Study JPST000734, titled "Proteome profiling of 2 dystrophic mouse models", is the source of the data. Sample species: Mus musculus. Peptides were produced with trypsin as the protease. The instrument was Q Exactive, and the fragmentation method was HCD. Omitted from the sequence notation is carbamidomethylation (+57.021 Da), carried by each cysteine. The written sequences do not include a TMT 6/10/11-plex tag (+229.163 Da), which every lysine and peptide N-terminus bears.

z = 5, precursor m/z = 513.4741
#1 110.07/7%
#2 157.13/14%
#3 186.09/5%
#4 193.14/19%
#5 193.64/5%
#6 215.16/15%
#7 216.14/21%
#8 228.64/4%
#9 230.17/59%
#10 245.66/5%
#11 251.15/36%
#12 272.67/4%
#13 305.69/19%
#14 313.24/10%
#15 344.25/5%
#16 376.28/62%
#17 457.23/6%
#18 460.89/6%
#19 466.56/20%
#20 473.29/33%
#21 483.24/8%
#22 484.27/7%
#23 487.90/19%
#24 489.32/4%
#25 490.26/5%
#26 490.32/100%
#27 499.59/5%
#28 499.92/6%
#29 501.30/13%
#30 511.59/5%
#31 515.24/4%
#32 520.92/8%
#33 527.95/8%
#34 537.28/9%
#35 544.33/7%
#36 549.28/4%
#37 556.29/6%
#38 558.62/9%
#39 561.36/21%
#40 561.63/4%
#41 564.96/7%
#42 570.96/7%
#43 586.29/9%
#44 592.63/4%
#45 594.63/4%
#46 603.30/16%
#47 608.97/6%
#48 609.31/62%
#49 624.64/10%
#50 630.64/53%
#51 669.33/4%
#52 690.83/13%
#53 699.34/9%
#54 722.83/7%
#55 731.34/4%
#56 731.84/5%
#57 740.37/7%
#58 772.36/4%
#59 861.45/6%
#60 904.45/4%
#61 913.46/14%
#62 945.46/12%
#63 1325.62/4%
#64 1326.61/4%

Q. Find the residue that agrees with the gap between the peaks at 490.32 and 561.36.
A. Here the gap is 71.04, a match for alanine (A) with its residue mass of 71.04.

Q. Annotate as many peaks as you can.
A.
- y1 +K, 376.28
- y2 +N, 490.32
- y2^2+, 245.66
- y3 +A, 561.36
- b1^2+ +R, 193.64
- b2 +D, 501.30
- b2^2+, 251.15
- b6^2+, 515.24
- b9^2+ +RFE, 731.34
- b9^3+, 487.90
- b10^3+ +V, 520.92
- b11^3+ +L, 558.62
- b13^2+ +TD, 945.46
- b13^3+, 630.64
- y2-NH3, 473.29
- y3-NH3, 544.33
- y3-NH3^2+, 272.67
- b2-NH3, 484.27
- b9-NH3^2+, 722.83
- b10-NH3^2+, 772.36
- internal-AN, 186.09
- imm. H, 110.07
- tag ion, 230.17
- b9^2+ isotope, 731.84

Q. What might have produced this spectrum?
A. RDHM(ox)EDRFEVLTDLANK (99%)